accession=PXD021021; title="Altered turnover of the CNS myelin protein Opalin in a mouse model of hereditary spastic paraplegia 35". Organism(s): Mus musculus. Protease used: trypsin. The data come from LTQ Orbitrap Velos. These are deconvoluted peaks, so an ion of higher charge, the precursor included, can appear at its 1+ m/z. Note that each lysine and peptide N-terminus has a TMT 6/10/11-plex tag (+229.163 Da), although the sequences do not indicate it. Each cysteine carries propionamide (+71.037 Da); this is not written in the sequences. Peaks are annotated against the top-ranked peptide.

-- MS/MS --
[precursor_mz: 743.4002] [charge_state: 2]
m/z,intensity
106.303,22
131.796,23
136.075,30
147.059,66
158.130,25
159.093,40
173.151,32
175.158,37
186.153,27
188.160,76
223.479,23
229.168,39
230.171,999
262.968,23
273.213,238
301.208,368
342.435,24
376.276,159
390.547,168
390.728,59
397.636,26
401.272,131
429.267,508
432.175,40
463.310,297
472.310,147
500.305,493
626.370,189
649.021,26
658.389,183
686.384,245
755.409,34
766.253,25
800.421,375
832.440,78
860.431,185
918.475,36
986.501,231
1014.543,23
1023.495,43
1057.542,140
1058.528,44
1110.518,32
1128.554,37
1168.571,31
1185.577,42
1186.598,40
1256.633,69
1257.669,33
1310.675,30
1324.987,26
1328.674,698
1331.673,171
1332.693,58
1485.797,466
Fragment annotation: 230.171: intact tag, 429.267: b2, 500.305: b3, 1485.797: p, 800.421: y4, 301.208: b1, 463.310: y2, 686.384: b4, 273.213: a1, 986.501: y5, 626.370: y3, 860.431: b5, 658.389: a4, 376.276: y1, 472.310: a3, 1057.542: y6, 401.272: a2, 832.440: a5, 1023.495: b6, 159.093: immonium W, 1110.518: b7, 1168.571: y7-NH3, 136.075: immonium Y
What it could be: {"AQAWCYSK": "99%"}
PTMs: only the fixed ones
Precursor mass error: +0.5 ppm
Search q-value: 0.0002
Species: Mus musculus
Neutral mass: 1484.786 Da
Order taken from the database: none